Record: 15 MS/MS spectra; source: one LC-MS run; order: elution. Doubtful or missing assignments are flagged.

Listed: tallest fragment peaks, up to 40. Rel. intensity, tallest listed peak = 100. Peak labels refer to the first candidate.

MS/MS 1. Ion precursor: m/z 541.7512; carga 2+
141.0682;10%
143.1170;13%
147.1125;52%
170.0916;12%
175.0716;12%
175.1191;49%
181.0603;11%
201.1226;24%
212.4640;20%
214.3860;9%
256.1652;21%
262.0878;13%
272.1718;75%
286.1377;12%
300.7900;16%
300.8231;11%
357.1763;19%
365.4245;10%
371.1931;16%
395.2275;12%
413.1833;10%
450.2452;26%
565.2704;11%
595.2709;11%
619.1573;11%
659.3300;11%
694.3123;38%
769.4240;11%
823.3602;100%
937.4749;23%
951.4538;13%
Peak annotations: y1 = 175.1191; y3 = 450.2452; y4 = 565.2704; y5 = 694.3123; y6 = 823.3602; y7 = 951.4538
Putative peptide: MKEEDFQR
How sure: 0.99
Elemental formula: C45H71N13O16S; Intensity explained: 35%; Observed mass: 1081.488 Da

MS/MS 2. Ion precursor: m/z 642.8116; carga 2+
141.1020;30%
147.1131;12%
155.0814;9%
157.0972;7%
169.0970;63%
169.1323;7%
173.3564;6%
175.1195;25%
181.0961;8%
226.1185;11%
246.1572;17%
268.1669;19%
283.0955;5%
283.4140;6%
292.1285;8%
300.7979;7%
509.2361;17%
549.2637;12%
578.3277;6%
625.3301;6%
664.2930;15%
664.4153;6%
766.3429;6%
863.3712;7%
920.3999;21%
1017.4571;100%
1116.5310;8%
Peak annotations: a2 = 141.1020; PG internal = 155.0814; b2 = 169.0970; y1 = 175.1195; PGA internal = 226.1185; y2 = 246.1572; b3 = 268.1669; y10++ = 509.2361; y5 = 549.2637; y6 = 664.2930; y9 = 920.3999; y10 = 1017.4571; y11 = 1116.5310
Putative peptide: APVPGAQN[Deamidated]SSEAR
How sure: 0.98
Elemental formula: C52H85N17O21; Intensity explained: 78%; Observed mass: 1283.609 Da

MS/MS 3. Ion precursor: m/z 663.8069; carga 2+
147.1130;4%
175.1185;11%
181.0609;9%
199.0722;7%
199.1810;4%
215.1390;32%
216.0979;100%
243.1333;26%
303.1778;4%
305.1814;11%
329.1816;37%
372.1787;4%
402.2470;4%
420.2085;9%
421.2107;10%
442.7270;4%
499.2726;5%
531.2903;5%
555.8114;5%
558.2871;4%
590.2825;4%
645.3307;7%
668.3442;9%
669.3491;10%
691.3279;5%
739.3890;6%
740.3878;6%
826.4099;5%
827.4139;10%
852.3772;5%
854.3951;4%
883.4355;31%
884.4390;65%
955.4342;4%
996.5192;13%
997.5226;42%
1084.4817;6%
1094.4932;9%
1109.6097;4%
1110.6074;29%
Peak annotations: a2 = 215.1390; b2 = 243.1333; b3 = 372.1787; y5 = 590.2825; y6 = 691.3279; y7 = 854.3951; y8 = 955.4342; y9 = 1084.4817; b9 = 1094.4932
Putative peptide: LEETYTNKDVD
How sure: 0.95
Elemental formula: C56H87N13O24; Intensity explained: 16%; Observed mass: 1325.599 Da

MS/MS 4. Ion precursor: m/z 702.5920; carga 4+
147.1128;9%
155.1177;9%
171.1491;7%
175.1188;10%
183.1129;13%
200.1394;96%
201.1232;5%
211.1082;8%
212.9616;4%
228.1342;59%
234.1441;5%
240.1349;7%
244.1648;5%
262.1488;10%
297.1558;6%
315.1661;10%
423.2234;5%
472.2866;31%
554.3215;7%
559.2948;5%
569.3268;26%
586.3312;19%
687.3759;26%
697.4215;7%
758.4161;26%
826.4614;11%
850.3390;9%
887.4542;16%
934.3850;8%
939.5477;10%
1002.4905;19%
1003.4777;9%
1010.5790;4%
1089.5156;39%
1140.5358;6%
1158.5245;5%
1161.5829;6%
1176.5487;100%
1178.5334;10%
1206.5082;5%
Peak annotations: y1 = 147.1128; y10++ = 554.3215; y5 = 569.3268; y6 = 697.4215; y7 = 826.4614; b16++ = 850.3390; b18++ = 934.3850; y8 = 939.5477; y9 = 1010.5790
Putative peptide: GQEHADTGDRAESSEEPALEKPPLDK isolated at M+1
How sure: 0.90
Elemental formula: C116H184N34O47; Intensity explained: 13%; Observed mass: 2806.339 Da (M+1 peak)

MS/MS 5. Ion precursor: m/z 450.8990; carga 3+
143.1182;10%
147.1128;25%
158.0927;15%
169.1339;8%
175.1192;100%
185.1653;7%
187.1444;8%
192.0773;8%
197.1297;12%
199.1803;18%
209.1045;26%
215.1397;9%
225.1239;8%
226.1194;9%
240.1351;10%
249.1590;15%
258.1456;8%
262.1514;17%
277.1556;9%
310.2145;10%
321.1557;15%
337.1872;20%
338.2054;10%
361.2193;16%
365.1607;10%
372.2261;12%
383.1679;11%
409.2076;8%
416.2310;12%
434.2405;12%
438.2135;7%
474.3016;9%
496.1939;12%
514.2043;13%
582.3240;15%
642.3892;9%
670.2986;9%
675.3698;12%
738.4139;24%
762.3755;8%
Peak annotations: y1 = 147.1128; b2 = 209.1045; y2-NH3 = 258.1456; b4-H2O = 365.1607; y3 = 372.2261; b4 = 383.1679; b5-H2O = 496.1939; b5 = 514.2043; y5 = 582.3240; b7 = 670.2986; y7 = 738.4139
Putative peptide: AHSSMVGVN[Ammonia-loss]LPQK
How sure: 0.40
Alternatives: AHSSMVGVNLPQ[Ammonia-loss]K, 0.30
Positional isomers that this scan does not fully resolve.
Observed mass: 1349.675 Da

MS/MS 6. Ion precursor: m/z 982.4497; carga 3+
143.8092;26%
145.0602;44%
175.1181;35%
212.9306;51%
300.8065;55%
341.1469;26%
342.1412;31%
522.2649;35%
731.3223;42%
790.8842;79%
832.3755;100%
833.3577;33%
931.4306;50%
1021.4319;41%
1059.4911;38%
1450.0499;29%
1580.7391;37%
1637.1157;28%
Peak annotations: b2 = 145.0602; y1 = 175.1181; PEN internal = 341.1469; b5-H2O = 342.1412; PPAQQ internal = 522.2649; y6 = 731.3223; y14++ = 790.8842; y7 = 832.3755; y8 = 931.4306; y9 = 1059.4911; y14 = 1580.7391
Putative peptide: SGASGPENFQVGSM[Oxidation]PPAQQQVTSGQM[Oxidation]HR
How sure: 0.35
Observed mass: 2944.327 Da

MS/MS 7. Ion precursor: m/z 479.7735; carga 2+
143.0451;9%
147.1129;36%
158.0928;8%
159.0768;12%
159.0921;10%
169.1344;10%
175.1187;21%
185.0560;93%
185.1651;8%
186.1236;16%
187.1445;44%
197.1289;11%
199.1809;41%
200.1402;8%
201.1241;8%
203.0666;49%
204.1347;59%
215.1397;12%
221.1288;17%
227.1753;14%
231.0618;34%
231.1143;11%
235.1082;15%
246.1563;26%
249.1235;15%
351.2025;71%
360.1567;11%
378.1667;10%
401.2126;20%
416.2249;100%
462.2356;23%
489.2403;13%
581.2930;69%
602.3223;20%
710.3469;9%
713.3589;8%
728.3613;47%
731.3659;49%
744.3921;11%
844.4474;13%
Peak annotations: y1-NH3 = 158.0928; y1 = 175.1187; a2 = 199.1809; b2 = 227.1753; y2 = 246.1563; y4 = 489.2403; y5 = 602.3223; y6-H2O = 713.3589; y6 = 731.3659; y7 = 844.4474
Putative peptide: LLELQDAR isolated at M+1
How sure: 0.99
Elemental formula: C41H72N12O14; Intensity explained: 20%; Observed mass: 957.532 Da (M+1 peak)

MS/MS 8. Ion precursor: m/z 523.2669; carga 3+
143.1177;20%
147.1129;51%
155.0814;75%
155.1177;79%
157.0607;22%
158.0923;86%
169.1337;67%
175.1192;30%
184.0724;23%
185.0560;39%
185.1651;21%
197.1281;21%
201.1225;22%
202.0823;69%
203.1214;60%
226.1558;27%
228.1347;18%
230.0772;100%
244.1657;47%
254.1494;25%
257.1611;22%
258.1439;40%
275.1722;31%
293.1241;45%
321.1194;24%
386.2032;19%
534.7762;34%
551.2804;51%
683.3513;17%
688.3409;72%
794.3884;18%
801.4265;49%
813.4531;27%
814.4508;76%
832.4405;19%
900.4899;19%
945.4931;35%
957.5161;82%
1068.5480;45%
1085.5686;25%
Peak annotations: y1 = 147.1129; GP internal = 155.0814; PV-CO internal = 169.1337; PV internal = 197.1281; a2 = 202.0823; VQ internal = 228.1347; b2 = 230.0772; GPV internal = 254.1494; y2-H2O = 257.1611; y2-NH3 = 258.1439; y2 = 275.1722; y3-H2O = 386.2032; y9-NH3++ = 534.7762; y4 = 551.2804; y5 = 688.3409; y6 = 801.4265; y7 = 900.4899; y8 = 957.5161; y9-NH3 = 1068.5480; y9 = 1085.5686
Putative peptide: [Carbamidomethyl]-GDGPVQGVIHFEQK
How sure: 0.65
Observed mass: 1566.779 Da

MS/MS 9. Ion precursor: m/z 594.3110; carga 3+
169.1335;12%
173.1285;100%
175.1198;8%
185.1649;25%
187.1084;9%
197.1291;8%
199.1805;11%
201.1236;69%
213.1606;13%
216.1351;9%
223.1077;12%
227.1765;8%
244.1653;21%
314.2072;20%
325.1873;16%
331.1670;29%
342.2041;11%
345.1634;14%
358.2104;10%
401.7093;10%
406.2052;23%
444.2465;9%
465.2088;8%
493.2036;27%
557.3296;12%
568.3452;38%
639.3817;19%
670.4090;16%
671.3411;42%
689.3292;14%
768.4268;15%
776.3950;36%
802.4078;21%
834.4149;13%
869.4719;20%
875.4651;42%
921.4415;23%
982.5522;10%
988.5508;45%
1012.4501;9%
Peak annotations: y1 = 175.1198; b2 = 216.1351; b3 = 331.1670; y4 = 406.2052; b4 = 444.2465; b5 = 557.3296; b6 = 670.4090; y9 = 1012.4501
Putative peptide: SKDIILVSYC[Carbamidomethyl]T[Dehydrated]LGSSR
How sure: 0.20
Alternatives: SKDIILVS[Dehydrated]YC[Carbamidomethyl]TLGSSR, 0.15
Positional isomers that this scan does not fully resolve.
Observed mass: 1779.911 Da

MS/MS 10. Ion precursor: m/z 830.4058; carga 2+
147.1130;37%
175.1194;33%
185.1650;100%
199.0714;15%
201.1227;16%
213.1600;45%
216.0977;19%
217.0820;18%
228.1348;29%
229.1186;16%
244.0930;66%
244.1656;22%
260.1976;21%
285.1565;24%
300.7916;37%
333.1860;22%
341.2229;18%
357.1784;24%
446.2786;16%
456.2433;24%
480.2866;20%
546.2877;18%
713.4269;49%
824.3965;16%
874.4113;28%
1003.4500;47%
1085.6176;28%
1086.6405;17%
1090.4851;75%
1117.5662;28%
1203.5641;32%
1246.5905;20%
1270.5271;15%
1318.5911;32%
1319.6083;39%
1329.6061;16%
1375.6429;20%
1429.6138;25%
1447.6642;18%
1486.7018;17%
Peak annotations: y1 = 147.1130; a2 = 185.1650; SE-H2O internal = 199.0714; LS internal = 201.1227; b2 = 213.1600; QD-CO internal = 216.0977; SE internal = 217.0820; VQ internal = 228.1348; DL internal = 229.1186; QD internal = 244.0930; y2 = 260.1976; b3 = 341.2229; QDL internal = 357.1784; b4 = 456.2433; y4 = 480.2866; y7 = 874.4113; y8 = 1003.4500; y9 = 1090.4851; y10 = 1203.5641; y11 = 1318.5911; y12-NH3 = 1429.6138
Putative peptide: IVQDLSESC[Carbamidomethyl]FGYLK isolated at M+1
How sure: 0.99
Elemental formula: C74H115N17O24S; Intensity explained: 61%; Observed mass: 1658.797 Da (M+1 peak)

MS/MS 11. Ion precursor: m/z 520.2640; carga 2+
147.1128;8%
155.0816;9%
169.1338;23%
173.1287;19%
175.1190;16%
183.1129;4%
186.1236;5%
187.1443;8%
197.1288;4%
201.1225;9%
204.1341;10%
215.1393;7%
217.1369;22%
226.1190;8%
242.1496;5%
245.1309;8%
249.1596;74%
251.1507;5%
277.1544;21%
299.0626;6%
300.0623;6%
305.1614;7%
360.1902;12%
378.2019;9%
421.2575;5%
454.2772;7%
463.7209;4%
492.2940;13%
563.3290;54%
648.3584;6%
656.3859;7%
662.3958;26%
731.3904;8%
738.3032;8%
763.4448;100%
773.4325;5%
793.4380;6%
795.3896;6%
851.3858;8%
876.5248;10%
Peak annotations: y1 = 147.1128; y2-H2O = 186.1236; y2 = 204.1341; a2 = 217.1369; b2 = 245.1309; y4 = 454.2772; y8++ = 463.7209; y6 = 648.3584; y7-CH4SO = 731.3904; y7 = 795.3896
Putative peptide: IMM[Oxidation]GHHLGK
How sure: 0.90
Elemental formula: C44H74N14O11S2; Intensity explained: 14%; Observed mass: 1038.513 Da

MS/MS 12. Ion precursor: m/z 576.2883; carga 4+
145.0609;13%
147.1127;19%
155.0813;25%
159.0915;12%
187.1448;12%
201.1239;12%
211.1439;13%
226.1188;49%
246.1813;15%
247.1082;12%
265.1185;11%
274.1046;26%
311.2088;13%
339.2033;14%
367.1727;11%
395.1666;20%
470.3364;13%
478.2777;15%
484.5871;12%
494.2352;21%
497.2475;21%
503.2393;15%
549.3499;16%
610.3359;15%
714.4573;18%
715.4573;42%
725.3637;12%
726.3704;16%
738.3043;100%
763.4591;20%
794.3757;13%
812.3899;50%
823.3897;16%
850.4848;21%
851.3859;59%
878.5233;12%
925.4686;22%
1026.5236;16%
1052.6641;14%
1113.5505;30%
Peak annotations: no assignments
Putative peptide: unassigned
Observed mass: 2301.124 Da

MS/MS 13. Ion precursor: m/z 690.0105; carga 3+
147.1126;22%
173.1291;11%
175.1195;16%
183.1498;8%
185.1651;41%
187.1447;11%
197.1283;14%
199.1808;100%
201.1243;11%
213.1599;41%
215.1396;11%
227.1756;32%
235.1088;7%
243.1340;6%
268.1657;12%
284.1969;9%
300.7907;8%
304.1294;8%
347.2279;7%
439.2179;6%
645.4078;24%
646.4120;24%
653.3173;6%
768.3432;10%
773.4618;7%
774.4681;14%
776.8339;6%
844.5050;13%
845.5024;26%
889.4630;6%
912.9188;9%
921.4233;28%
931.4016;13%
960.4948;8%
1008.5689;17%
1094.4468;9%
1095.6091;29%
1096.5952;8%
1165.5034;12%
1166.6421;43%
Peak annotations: y1 = 147.1126; a2 = 199.1808; b2 = 227.1756; y3 = 347.2279; y8 = 889.4630; y17-NH3++ = 912.9188; y17++ = 921.4233; y9 = 960.4948
Putative peptide: LISLTDENALAGNEELTVK, carrying a calcium ion in place of two protons (+37.947 Da) at an undetermined site
How sure: 0.40
Observed mass: 2067.010 Da

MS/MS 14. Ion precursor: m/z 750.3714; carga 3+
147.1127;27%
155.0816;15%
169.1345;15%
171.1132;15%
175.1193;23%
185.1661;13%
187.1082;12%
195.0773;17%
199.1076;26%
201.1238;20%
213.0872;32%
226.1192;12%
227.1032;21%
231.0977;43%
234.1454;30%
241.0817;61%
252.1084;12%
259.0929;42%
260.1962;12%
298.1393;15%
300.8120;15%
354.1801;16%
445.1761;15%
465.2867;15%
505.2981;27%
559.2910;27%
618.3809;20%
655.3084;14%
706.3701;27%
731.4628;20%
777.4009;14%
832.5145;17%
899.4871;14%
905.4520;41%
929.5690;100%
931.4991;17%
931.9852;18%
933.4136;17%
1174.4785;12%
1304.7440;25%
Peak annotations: y1 = 147.1127; PG internal = 155.0816; PT-CO internal = 171.1132; PT internal = 199.1076; y4-NH3++ = 201.1238; QP internal = 226.1192; EP internal = 227.1032; a2 = 231.0977; y2 = 234.1454; b2-H2O = 241.0817; b2 = 259.0929; PGAQ internal = 354.1801; y9++ = 465.2867; y5 = 505.2981; y6 = 618.3809; y7 = 731.4628; y8 = 832.5145; y9 = 929.5690; b11-H2O = 1174.4785
Putative peptide: EEEPEAM[Oxidation]LPGAQPTLISAISK + a sodium ion in place of a proton (+21.982 Da) (site open)
How sure: 0.25
Alternatives: EEEPEAMLP[Oxidation]GAQPTLISAISK with a sodium ion in place of a proton (+21.982 Da); the site is not settled, 0.10
Positional isomers that this scan does not fully resolve.
Observed mass: 2248.092 Da

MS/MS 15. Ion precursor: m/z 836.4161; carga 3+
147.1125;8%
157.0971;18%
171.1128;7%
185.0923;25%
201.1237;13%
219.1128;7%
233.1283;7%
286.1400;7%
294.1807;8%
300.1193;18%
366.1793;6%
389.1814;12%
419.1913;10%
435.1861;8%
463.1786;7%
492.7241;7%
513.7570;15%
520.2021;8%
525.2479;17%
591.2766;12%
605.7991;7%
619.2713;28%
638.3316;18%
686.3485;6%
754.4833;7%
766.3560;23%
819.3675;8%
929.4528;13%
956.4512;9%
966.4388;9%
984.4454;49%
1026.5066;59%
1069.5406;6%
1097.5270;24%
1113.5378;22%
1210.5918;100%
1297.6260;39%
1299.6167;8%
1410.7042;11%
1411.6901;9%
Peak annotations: y1 = 147.1125; a2 = 157.0971; b2 = 185.0923; LS internal = 201.1237; FA internal = 219.1128; y2 = 294.1807; b3 = 300.1193; FAF internal = 366.1793; PYQ internal = 389.1814; a4 = 435.1861; b4 = 463.1786; y8++ = 513.7570; b5 = 520.2021; y4 = 525.2479; a6 = 591.2766; y10++ = 605.7991; b6 = 619.2713; y5 = 638.3316; PSPYQL internal = 686.3485; b8-H2O = 819.3675; y7 = 929.4528; a9 = 956.4512; b9-H2O = 966.4388; b9 = 984.4454; y8 = 1026.5066; a10 = 1069.5406; b10 = 1097.5270; y9 = 1113.5378; y12 = 1410.7042
Putative peptide: PSDYGVFAFLLSPSPYQLC[Carbamidomethyl]AFK
How sure: 0.99
Elemental formula: C120H171N25O32S; Intensity explained: 67%; Observed mass: 2506.226 Da

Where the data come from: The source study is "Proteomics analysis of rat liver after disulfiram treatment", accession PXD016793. The analysed material came from Rattus norvegicus. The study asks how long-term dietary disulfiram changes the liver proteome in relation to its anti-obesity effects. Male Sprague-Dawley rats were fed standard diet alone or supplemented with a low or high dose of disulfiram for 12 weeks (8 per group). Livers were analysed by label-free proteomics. Sample details: strain: Sprague-Dawley; material: liver; treatment: disulfiram; dose: 100 mg/kg body weight; medium: standard diet; time: 12 weeks. Digestion was done with trypsin. The spectra come from Q Exactive, and fragmentation was by HCD.